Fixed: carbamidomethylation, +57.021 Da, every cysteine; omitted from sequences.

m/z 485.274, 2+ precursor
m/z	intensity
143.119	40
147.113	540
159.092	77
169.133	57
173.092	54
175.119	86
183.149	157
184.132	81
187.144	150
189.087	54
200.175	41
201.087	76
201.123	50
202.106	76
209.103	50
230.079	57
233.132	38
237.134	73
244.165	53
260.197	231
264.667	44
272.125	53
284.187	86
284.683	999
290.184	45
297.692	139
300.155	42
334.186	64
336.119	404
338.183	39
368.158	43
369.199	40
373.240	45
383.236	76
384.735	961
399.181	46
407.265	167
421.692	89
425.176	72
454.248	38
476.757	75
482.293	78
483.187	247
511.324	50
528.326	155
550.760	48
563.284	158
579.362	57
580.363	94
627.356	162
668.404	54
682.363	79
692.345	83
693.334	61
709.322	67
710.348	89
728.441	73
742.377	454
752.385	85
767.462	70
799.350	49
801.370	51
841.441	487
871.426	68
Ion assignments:
147.113 → y1+
260.197 → y2+
407.265 → y3+
627.356 → y5+
742.377 → y6+
841.441 → y7+
563.284 → b5+
710.348 → b6+
692.345 → b6-H2O+
693.334 → b6-NH3+
200.175 → a2+
476.757 → prec-NH3++
272.125 → VDG internal
336.119 → DGY internal
368.158 → GYF internal
483.187 → DGYF internal
Top hit: KVDGYFLK
How sure: high
Calculated monoisotopic mass: 968.5331 Da
Matched intensity: 39%
Cleavages seen: 6 of 7
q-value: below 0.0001
Protein match: Ppx/GppA phosphatase N-terminal domain-containing protein (Bd0061, Q6MRL6)

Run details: Sample details: organism: Bdellovibrio bacteriovorus; material: cells; extract: whole cell extract; method: Q Exactive, HCD, 120 min gradient. The digestion used trypsin. Fragmentation | HCD.